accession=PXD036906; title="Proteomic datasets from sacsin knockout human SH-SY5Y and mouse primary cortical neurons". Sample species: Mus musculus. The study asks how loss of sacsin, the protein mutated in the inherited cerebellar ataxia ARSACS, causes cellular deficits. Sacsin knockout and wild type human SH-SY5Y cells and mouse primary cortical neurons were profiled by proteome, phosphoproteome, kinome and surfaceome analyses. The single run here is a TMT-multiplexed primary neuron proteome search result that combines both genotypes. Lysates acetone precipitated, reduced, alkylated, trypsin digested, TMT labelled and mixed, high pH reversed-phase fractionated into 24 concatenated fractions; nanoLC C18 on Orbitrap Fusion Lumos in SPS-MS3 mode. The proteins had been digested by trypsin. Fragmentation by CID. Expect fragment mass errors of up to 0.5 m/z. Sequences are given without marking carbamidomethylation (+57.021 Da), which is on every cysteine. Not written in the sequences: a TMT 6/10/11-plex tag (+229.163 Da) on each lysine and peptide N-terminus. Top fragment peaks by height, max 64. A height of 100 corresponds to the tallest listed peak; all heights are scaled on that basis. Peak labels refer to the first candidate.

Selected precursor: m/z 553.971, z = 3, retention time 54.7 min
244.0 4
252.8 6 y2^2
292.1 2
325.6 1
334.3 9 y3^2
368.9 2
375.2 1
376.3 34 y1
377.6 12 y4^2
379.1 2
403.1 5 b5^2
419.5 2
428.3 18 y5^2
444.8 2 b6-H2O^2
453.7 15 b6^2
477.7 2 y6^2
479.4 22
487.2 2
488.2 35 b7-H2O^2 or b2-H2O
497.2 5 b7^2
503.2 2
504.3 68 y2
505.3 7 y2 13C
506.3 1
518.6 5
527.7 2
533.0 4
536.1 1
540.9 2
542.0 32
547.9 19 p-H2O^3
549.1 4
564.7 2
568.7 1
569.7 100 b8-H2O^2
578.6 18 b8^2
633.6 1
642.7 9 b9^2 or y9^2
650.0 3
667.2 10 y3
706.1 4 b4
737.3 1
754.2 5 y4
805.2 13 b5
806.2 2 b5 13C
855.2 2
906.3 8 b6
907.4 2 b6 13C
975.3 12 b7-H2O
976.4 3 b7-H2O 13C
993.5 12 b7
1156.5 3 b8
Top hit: FEEAVTSYQK
Match confidence: 0.99
Mods: only the fixed ones
Formula: C70[13C]8H120N14[15N]2O23
Calculated mass: 1658.8921 Da
Cleavages seen: 6 of 9
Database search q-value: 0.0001
Taxon: Mus musculus
Observed mass: 1658.891 Da
Order not fixed by the main ion series: F1-A4